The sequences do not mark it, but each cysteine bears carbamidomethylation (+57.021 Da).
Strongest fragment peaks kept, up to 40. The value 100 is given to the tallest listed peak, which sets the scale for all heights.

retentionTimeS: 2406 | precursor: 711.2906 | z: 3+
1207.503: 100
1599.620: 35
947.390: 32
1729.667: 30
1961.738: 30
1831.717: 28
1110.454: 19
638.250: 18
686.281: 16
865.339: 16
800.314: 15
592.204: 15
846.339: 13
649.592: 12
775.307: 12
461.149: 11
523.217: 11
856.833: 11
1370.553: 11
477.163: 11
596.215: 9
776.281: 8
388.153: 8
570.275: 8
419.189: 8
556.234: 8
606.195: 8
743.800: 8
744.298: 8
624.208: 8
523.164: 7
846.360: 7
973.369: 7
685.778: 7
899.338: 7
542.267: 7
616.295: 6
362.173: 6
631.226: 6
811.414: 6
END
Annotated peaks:
523.217	y4
638.250	y5 +D
775.307	y6 +H
388.153	y6^2+
846.339	y7 +A
947.390	y8 +T
1110.454	y9 +Y
1207.503	y10 +P
1370.553	y11 +Y
685.778	y11^2+
1729.667	y14 +EDD
865.339	y14^2+
1961.738	y16 +MT
856.833	y14-17^2+
744.298	b7-18
362.173	internal PYT
461.149	internal TEDD
477.163	internal MTED
523.164	internal EDDY
Best hit: GIMTEDDYPYTAHDDTCK
Confidence: near certain
Molecular formula: C89H130N22O35S2; Calculated monoisotopic mass: 2130.8510 Da; Mass error: -0.5 ppm; Share of listed intensity explained: 61%; Cleavages seen: 10 of 17; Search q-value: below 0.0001; Precursor neutral mass: 2130.850 Da; Residues whose order the peaks leave open: G1-I2, M3-T4, E5-D7, D15-K18

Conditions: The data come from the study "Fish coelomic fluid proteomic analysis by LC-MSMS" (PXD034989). Peptides were generated by digestion with trypsin. Measured on timsTOF Pro.